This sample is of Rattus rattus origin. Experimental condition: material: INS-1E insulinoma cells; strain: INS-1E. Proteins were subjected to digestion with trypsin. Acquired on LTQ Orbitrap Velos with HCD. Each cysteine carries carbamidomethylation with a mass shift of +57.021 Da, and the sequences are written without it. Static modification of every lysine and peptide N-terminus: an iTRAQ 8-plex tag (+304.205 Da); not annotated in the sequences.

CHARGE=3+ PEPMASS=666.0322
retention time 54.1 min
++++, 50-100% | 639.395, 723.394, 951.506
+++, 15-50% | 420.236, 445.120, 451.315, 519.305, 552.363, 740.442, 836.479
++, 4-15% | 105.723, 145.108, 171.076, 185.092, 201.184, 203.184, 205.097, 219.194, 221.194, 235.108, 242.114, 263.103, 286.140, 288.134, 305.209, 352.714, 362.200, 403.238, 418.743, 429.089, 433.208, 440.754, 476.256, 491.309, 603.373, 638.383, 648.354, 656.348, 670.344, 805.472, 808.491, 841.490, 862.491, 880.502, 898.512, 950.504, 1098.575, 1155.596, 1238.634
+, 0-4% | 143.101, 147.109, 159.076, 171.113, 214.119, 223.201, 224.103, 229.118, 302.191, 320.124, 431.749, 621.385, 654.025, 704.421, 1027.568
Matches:
#1 DVFGLDFGTTSTK: 0.99
Modified residues: only the fixed ones
Formula: C76[13C]14H142N20[15N]2O28
Calculated mass: 1995.0774 Da
Matched intensity: 71%
Cleavages seen: 11 of 12
Observed mass: 1995.075 Da
Order not shown by the fragments: F3-G4
Fragment assignments: 159.076 internal-GT, 171.113 internal-GL, 205.097 internal-FG, 229.118 internal-LD, 235.108 internal-DF-CO, 263.103 internal-DF, 286.140 internal-GLD, 305.209 tag ion, 320.124 internal-DFG, 420.236 b1, 433.208 internal-FGLD, 440.754 y6-H2O^2, 451.315 y1, 491.309 a2, 519.305 b2, 552.363 y2, 621.385 y3-H2O, 638.383 a3, 639.395 y3, 723.394 b4, 740.442 y4, 808.491 a5, 836.479 b5, 841.490 y5, 880.502 y6-H2O, 898.512 y6, 951.506 b6, 1027.568 y7-H2O, 1098.575 b7, 1155.596 b8, 1238.634 b9-H2O